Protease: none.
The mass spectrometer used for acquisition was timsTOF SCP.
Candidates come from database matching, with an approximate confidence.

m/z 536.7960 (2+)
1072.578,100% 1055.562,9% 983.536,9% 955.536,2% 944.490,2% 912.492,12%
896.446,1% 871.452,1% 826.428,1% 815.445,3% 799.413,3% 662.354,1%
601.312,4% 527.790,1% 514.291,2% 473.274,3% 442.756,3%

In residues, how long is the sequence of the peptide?
9 amino acid residues.

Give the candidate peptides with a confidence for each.
KEFKEHIAA
Probability correct: 0.99

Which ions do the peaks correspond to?
  527.790 parent-H2O²⁺
  662.354 b5
  799.413 b6
  815.445 y7
  912.492 b7
  944.490 y8
  955.536 a8
  983.536 b8
  1072.578 parent

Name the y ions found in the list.
y7 and y8.

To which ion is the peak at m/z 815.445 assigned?
The ion y7 accounts for m/z 815.445: the last 7 residues (FKEHIAA), charge 1+.

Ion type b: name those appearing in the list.
b5, b6, b7 and b8.